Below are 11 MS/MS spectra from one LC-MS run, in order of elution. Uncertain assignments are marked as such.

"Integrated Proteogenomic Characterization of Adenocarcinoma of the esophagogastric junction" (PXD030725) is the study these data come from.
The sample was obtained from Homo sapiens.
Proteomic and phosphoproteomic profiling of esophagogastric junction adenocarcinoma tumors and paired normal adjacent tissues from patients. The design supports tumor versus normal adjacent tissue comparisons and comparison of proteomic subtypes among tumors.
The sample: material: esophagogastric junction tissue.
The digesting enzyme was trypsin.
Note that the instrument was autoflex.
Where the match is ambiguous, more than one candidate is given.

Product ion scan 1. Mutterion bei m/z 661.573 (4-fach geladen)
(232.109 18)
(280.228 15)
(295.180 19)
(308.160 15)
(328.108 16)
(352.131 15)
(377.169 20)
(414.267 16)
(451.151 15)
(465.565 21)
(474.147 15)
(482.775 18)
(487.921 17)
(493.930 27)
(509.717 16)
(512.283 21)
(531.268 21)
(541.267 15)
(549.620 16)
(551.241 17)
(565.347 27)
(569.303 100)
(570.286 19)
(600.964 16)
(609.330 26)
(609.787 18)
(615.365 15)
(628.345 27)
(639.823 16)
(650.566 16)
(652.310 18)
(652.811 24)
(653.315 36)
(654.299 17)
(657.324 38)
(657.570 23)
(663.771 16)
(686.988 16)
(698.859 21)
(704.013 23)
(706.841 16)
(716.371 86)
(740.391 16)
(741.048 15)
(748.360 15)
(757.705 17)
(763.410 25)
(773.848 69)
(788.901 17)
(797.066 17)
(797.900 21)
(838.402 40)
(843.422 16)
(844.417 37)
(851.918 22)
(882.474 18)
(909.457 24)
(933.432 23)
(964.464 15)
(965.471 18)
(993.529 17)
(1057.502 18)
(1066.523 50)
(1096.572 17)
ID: EEFKPNKPKPC(cam)GLC(cam)NQFGHEVK
Probability correct: 90%
PTMs: carbamidomethylation on C11 and carbamidomethylation on C14; Precursor neutral mass: 2642.263 Da
Marked peaks: 569.30 [y(5)]; 716.37 [y(6)]; 1066.52 [b(18)++]; 657.32 [prec-NH3++++]; 844.42 [y(7)]; 565.35 [internal PNKPK]; 763.41 [b(13)++]; 657.57 [prec-NH3++++ isotope]; 704.01 [y(18)+++]; 512.28 [y(4)]; 1057.50 [b(18)-H2O++]; 551.24 [y(9)-NH3++]; 843.42 [b(14)++]; 706.84 [b(12)++]; 964.46 [b(16)++]

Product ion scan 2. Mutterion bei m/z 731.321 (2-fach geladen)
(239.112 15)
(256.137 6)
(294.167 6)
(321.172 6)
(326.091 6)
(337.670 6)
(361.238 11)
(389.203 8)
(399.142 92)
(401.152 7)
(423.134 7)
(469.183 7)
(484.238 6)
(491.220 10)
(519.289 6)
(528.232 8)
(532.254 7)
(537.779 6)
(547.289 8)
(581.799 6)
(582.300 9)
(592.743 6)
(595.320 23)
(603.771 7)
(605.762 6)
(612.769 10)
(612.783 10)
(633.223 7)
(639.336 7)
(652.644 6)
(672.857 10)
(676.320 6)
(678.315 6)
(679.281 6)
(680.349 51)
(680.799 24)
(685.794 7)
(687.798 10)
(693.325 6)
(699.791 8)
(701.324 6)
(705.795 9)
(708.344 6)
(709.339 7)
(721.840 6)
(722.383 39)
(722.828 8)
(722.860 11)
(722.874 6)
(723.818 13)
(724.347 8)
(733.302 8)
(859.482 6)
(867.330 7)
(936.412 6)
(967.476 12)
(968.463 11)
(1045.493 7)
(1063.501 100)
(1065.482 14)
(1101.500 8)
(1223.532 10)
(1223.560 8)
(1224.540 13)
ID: THC(cam)PPC(cam)NPGFFK
Probability correct: 90%
PTMs: carbamidomethylation on C3 and carbamidomethylation on C6; Precursor neutral mass: 1460.627 Da
Marked peaks: 1063.50 [y(9)]; 399.14 [b(3)]; 680.80 [y(11)++]; 595.32 [y(5)]; 239.11 [b(2)]; 1224.54 [y(10) isotope]; 1223.53 [y(10)]; 532.25 [y(9)++]; 867.33 [b(7)]; 469.18 [internal PPC(cam)N]

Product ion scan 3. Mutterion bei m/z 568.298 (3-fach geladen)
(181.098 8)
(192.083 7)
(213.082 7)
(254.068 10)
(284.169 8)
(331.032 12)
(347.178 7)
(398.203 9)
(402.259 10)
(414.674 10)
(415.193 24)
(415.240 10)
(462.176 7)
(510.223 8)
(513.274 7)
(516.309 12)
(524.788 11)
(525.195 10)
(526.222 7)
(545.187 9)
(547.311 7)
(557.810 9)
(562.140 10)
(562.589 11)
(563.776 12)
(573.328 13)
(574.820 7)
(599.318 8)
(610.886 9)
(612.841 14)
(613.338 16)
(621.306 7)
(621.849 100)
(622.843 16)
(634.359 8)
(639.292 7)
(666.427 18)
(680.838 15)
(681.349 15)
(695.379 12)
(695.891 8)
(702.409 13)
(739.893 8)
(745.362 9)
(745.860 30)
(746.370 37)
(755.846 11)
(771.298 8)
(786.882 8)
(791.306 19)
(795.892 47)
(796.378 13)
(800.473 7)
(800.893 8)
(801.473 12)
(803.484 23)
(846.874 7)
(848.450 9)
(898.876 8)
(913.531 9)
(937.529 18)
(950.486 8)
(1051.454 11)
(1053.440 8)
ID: EPSFPDVQHGVLIHK
Probability correct: 90%
PTMs: none; Precursor neutral mass: 1701.872 Da
Marked peaks: 621.85 [y(11)++]; 803.48 [y(7)]; 666.43 [y(6)]; 613.34 [y(11)-NH3++]; 612.84 [y(11)-H2O++]; 573.33 [y(10)++]; 695.38 [y(12)++]; 510.22 [b(9)-H2O++]; 284.17 [y(2)]

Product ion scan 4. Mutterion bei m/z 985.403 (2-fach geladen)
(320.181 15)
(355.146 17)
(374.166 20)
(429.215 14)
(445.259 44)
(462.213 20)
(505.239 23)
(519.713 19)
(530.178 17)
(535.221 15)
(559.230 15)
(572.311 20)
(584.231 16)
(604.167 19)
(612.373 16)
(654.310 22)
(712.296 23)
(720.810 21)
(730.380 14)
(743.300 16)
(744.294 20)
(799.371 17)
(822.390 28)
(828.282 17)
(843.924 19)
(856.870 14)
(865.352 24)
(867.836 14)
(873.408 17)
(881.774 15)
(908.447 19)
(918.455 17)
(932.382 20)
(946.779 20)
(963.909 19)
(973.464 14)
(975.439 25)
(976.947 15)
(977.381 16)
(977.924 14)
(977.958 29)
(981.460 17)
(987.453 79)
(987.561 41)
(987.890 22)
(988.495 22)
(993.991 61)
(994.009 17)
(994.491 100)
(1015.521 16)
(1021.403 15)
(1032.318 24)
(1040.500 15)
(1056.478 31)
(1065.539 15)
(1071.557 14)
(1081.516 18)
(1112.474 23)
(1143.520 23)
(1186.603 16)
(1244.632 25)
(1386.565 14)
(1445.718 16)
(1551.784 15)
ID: (pyro)-QMGTEC(cam)HYFIC(cam)DVGNR
Probability correct: 60%
Precursor neutral mass: 1968.791 Da
Marked peaks: 445.26 [y(4)]; 1143.52 [y(9)]; 712.30 [y(11)-NH3++]; 720.81 [y(11)++]

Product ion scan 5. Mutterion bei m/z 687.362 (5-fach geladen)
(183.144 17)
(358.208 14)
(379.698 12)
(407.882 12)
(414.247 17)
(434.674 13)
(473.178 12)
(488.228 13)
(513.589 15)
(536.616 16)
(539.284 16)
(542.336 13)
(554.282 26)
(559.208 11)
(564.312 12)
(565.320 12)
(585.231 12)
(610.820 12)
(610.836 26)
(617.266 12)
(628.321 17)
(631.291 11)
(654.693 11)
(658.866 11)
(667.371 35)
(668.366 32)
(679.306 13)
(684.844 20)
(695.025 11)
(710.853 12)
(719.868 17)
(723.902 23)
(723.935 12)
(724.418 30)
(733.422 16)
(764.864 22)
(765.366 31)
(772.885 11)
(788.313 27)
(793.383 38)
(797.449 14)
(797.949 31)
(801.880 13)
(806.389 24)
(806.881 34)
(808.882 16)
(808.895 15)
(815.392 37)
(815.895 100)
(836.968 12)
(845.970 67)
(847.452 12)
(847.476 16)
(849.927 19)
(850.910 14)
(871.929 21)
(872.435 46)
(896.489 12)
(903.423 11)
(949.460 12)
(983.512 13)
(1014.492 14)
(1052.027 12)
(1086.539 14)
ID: NELHSALQHPQLC(cam)TLPFLILANHQDKPAAR
Probability correct: 90%
PTMs: carbamidomethylation on C13; Precursor neutral mass: 3431.774 Da
Marked peaks: 845.97 [y(15)++]; 815.39 [b(14)++]; 667.37 [y(12)++]; 806.88 [b(14)-NH3++]; 765.37 [b(13)++ isotope]; 554.28 [y(10)++]; 610.84 [y(11)++]; 806.39 [b(14)-H2O++]; 723.90 [y(13)++]; 764.86 [b(13)++]; 871.93 [b(15)++]; 684.84 [b(12)++]; 628.32 [b(11)++]; 414.25 [y(4)]; 797.45 [y(14)++]; 358.21 [internal LPF]; 542.34 [y(5)]; 564.31 [y(15)+++]; 836.97 [y(15)-H2O++]; 847.45 [y(22)+++]; 658.87 [y(12)-NH3++]

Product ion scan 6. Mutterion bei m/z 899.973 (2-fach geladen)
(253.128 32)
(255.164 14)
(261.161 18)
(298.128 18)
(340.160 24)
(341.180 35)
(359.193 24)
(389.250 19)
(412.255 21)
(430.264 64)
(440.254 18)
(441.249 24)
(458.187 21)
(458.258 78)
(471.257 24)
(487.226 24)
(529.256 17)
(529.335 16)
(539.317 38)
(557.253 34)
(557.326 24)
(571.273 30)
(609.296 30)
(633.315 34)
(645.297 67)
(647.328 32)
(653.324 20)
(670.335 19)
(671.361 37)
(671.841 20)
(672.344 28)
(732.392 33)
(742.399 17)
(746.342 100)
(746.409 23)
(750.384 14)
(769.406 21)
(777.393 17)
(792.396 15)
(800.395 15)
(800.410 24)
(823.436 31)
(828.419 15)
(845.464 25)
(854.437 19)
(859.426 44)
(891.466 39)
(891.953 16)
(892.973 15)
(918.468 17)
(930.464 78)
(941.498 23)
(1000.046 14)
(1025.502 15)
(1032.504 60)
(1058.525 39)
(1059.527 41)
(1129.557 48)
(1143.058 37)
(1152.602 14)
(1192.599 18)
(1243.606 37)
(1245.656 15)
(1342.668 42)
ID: KGFEFTLMVVGESGLGK
Probability correct: 90%
PTMs: none; Precursor neutral mass: 1797.931 Da
Marked peaks: 647.33 [y(7)]; 823.44 [b(7)]; 609.30 [b(5)]; 845.46 [y(9)]; 1192.60 [b(11)-NH3]; 1152.60 [b(10)]

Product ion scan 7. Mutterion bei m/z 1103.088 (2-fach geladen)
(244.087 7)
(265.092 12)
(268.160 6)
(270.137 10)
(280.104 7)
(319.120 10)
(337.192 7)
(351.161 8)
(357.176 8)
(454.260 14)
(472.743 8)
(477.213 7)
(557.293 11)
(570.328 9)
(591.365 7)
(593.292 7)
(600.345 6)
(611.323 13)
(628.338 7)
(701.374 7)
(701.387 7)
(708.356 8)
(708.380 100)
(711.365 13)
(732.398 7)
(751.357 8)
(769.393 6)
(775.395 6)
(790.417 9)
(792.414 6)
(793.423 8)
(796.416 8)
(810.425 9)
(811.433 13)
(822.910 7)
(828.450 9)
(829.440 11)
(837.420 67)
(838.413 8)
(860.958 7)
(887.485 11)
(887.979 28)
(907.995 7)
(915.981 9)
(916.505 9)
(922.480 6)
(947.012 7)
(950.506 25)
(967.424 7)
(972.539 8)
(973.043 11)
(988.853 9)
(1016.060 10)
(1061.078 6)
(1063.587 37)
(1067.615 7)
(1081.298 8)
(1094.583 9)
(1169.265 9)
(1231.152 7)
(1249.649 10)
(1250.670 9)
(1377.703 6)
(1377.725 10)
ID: SSSLGPVTVQWLLEPHDAIR
Probability correct: 99%
PTMs: none; Precursor neutral mass: 2204.161 Da
Marked peaks: 708.38 [y(6)]; 837.42 [y(7)]; 1063.59 [y(9)]; 950.51 [y(8)]; 611.32 [y(5)]; 711.37 [b(8)-H2O]; 887.49 [y(15)++]; 973.04 [y(17)++ isotope]; 1016.06 [y(18)++]; 1377.73 [y(11)]; 1249.65 [y(10)]; 915.98 [y(16)++]; 810.43 [b(9)-H2O]; 828.45 [b(9)]; 1094.58 [prec-NH3++]; 972.54 [y(17)++]; 357.18 [b(4)-H2O]; 628.34 [b(7)]

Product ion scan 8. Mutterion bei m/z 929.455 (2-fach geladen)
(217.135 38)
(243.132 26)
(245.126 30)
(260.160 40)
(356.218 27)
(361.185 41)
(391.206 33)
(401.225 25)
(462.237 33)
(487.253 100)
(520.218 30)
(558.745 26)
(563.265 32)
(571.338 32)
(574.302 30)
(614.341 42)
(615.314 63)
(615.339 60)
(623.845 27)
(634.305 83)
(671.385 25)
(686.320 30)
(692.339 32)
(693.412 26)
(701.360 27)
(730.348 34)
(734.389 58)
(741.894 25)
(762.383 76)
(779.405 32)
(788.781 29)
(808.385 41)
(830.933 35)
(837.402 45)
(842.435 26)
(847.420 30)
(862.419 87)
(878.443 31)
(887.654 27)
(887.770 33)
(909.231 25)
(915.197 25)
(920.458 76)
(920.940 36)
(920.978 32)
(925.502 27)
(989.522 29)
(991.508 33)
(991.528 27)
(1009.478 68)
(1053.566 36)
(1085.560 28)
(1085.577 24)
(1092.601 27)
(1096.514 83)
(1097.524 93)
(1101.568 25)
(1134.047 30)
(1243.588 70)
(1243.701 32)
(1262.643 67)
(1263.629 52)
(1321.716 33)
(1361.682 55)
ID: MLLEQFSFDIAEEASK
Probability correct: 90%
PTMs: none; Precursor neutral mass: 1856.895 Da
Marked peaks: 487.25 [b(4)]; 1097.52 [y(10) isotope]; 862.42 [y(8)]; 1096.51 [y(10)]; 634.31 [y(6)]; 762.38 [b(6)]; 920.46 [prec-H2O++]; 1243.59 [y(11)]; 1009.48 [y(9)]; 615.31 [b(5)]; 734.39 [a(6)]; 217.14 [a(2)]; 920.94 [prec-NH3++]; 730.35 [y(7)-NH3]; 563.27 [y(5)]; 686.32 [y(12)++]; 356.22 [internal LLE]

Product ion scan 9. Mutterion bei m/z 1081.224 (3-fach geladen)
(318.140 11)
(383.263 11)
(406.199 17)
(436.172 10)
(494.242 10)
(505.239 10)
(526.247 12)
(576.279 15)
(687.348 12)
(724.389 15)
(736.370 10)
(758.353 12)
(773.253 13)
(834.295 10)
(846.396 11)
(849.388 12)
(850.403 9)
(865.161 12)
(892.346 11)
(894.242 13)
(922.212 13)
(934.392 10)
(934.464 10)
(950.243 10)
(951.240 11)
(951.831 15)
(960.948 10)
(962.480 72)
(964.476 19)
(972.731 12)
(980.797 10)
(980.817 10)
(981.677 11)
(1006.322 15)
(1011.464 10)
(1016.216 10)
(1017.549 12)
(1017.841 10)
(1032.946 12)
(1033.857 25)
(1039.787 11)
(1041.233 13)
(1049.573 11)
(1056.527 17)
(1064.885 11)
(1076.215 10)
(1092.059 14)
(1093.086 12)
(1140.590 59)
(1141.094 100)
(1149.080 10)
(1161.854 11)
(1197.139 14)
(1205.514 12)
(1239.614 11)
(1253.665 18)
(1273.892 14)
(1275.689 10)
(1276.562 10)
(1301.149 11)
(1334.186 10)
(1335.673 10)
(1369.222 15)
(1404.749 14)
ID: AAAGYAAC(cam)LLPGAGARPEVEALDASLEDLLTR
Probability correct: 90%
PTMs: carbamidomethylation on C8; Precursor neutral mass: 3240.650 Da
Marked peaks: 1141.09 [y(22)++ isotope]; 962.48 [b(10)]; 1140.59 [y(22)++]; 1033.86 [y(30)+++]; 1253.67 [y(24)++]; 576.28 [b(7)]; 1369.22 [y(26)++]; 1404.75 [y(27)++]; 1197.14 [y(23)++]; 1092.06 [y(21)++]; 849.39 [b(9)]; 526.25 [internal PEVEA]; 1017.55 [y(9)]; 1239.61 [b(26)-H2O++]; 736.37 [b(16)++]; 505.24 [b(6)]

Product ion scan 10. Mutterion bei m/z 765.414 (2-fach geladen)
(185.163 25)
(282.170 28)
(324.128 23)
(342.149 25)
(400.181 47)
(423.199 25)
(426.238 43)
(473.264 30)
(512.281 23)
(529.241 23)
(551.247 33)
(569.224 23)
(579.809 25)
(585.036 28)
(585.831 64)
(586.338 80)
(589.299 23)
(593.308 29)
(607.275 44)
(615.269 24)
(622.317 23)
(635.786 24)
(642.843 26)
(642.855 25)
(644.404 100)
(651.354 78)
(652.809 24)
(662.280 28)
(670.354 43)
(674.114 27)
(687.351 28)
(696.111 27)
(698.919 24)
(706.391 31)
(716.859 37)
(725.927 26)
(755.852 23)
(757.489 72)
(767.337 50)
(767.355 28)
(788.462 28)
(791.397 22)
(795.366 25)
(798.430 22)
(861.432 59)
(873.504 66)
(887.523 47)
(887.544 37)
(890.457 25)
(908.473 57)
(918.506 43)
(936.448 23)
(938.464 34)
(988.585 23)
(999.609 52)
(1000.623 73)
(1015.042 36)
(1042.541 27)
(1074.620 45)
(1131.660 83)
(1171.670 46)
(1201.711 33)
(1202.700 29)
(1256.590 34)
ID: AEGAAMLELVGSILR
Probability correct: 90%
PTMs: none; Precursor neutral mass: 1528.813 Da
Marked peaks: 644.40 [y(6)]; 757.49 [y(7)]; 999.61 [y(9)]; 400.18 [b(5)]; 1201.71 [y(11)]; 1042.54 [b(11)]

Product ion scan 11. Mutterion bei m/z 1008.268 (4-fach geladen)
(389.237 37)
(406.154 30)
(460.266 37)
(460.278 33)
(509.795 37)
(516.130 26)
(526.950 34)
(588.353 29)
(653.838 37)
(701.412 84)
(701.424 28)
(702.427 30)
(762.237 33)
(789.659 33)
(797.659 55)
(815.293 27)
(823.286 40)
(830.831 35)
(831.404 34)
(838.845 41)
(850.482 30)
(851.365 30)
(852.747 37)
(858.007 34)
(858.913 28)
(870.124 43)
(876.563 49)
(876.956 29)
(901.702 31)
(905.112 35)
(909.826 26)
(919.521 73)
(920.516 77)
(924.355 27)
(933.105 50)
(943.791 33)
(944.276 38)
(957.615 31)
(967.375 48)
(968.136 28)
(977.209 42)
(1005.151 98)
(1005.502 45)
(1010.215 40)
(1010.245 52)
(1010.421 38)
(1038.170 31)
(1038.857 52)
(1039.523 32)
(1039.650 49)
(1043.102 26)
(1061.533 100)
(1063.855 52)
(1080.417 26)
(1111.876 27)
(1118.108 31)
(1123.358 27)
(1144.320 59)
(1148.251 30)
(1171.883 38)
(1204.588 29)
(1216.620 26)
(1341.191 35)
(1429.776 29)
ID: SVLITTGFPTHFNHEPPEETDGPPGAVALVAFLQALEK
Probability correct: 60%
Precursor neutral mass: 4029.043 Da
Marked peaks: 1061.53 [b(31)+++]; 919.52 [y(8)]; 1038.86 [y(29)+++]; 460.27 [y(8)++]; 509.80 [y(9)++]; 389.24 [y(3)]; 460.28 [y(4)]; 1148.25 [b(33)+++]; 701.42 [y(6)]